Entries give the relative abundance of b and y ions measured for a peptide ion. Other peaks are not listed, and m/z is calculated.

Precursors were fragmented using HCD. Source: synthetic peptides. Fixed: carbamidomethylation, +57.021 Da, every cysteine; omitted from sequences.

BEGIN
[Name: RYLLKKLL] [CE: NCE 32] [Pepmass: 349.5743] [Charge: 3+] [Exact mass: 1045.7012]
# M/Z, Abund %, assignment
132.102, 22, y1
245.186, 4, y2
320.172, 100, b2
373.281, 20, y3
401.769, 13, b6^2+
433.256, 82, b3
458.311, 13, b7^2+
501.376, 21, y4
546.340, 26, b4
614.460, 2, y5
674.435, 58, b5
802.530, 5, b6
END

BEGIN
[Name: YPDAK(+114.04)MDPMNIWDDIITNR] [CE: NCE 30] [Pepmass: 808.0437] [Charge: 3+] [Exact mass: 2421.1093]
# M/Z, Abund %, assignment
175.119, 4, y1
261.123, 6, b2
289.162, 5, y2
376.150, 4, b3
390.210, 14, y3
447.187, 3, b4
503.294, 24, y4
582.247, 6, b9^2+
616.378, 19, y5
639.268, 20, b10^2+
689.325, 4, b5
695.810, 22, b11^2+
731.405, 32, y6
744.369, 8, y12^2+
788.850, 5, b12^2+
846.432, 73, y7
903.877, 4, b14^2+
935.393, 18, b7
1032.511, 100, y8
1145.595, 14, y9
1163.486, 8, b9
1259.638, 13, y10
1277.529, 8, b10
1390.613, 7, b11
END

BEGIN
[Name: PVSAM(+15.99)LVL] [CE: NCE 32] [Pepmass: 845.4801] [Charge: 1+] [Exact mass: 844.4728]
# M/Z, Abund %, assignment
197.128, 27, b2
284.160, 40, b3
355.198, 54, b4
502.233, 98, b5
615.317, 100, b6
714.385, 38, b7
END

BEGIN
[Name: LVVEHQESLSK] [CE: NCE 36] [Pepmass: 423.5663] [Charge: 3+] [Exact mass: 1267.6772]
# M/Z, Abund %, assignment
147.113, 64, y1
213.160, 30, b2
234.145, 100, y2
347.229, 14, y3
414.714, 73, y7^2+
434.261, 29, y4
479.235, 10, y8^2+
528.770, 10, y9^2+
563.304, 34, y5
691.362, 44, y6
828.421, 34, y7
957.464, 14, y8
1056.532, 1, y9
END

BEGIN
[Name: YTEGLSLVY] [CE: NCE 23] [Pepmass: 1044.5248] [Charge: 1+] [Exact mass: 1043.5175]
# M/Z, Abund %, assignment
265.118, 2, b2
281.150, 5, y2
394.161, 2, b3
451.182, 7, b4
481.266, 5, y4
564.266, 21, b5
594.350, 1, y5
651.298, 26, b6
764.383, 60, b7
780.414, 7, y7
863.451, 100, b8
881.461, 1, y8
END

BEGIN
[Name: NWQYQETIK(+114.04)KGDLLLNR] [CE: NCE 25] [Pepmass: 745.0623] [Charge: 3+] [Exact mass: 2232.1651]
# M/Z, Abund %, assignment
175.119, 2, y1
289.162, 1, y2
301.130, 26, b2
402.246, 4, y3
429.188, 20, b3
464.782, 7, y8^2+
515.330, 4, y4
585.851, 12, y9^2+
592.251, 4, b4
628.414, 9, y5
642.393, 4, y10^2+
692.917, 13, y11^2+
717.362, 2, b10^2+
743.441, 4, y6
745.873, 3, b11^2+
757.438, 15, y12^2+
800.462, 16, y7
821.468, 35, y13^2+
849.353, 2, b6
902.999, 99, y14^2+
928.557, 8, y8
967.029, 100, y15^2+
1060.068, 3, y16^2+
1170.695, 3, y9
1305.622, 2, b9
END